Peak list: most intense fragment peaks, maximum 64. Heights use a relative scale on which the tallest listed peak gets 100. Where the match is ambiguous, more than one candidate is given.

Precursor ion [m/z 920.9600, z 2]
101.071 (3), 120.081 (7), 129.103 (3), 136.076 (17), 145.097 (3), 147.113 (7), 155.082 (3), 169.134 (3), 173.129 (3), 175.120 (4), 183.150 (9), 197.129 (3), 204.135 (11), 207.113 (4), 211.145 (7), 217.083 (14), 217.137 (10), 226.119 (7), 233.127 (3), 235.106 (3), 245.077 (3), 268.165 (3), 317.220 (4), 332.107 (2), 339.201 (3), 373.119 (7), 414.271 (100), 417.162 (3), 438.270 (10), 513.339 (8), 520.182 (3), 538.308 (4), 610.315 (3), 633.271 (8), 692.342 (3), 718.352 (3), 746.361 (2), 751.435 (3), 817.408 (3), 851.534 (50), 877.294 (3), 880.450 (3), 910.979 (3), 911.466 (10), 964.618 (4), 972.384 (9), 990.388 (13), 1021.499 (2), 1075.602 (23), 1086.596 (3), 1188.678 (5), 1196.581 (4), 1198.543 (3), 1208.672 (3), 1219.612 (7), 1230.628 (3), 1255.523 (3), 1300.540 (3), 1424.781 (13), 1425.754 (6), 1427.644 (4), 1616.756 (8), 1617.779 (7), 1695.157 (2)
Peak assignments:
y1 +K: 147.113
y2 +G: 204.135
y3 +I: 317.220
y4 +P: 414.271
y5 +V: 513.339
y8 +PQL: 851.534
y9 +I: 964.618
y11 +DE: 1208.672
y13 +SE: 1424.781
b4: 417.162
b8: 877.294
b9 +I: 990.388
b13: 1427.644
y1-H2O: 129.103
b2-H2O: 155.082
b9-H2O: 972.384
a2: 145.097
internal-VP-CO: 169.134
internal-IP-CO: 183.150
internal-VP: 197.129
internal-IP: 211.145
internal-TN[Deamidated]: 217.083
internal-PQ: 226.119
internal-N[Deamidated]E: 245.077
internal-PIG: 268.165
internal-N[Deamidated]ES: 332.107
internal-IPQ: 339.201
internal-PQLV: 438.270
immonium Q: 101.071
Rank 1: ATN[Deamidated]ESEDEIPQLVPIGK
How sure: secure
PTMs: deamidation on N3
Monoisotopic mass: 1839.9102 Da
Explained intensity: 63%
Source protein: Ribosomal L1 domain-containing protein 1 (RSL1D1, O76021)
Position in protein: 357-373
Precursor neutral mass: 1839.905 Da
Order taken from the database: A1-E4, S5-E6, D7-E8, P10-L12

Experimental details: The sample under study is from Homo sapiens. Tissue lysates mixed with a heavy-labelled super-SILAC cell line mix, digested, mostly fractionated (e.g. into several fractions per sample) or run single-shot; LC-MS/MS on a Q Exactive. Sample conditions: strain: MCF7; material: cell line. Protease: trypsin. Fragment ions were generated by HCD.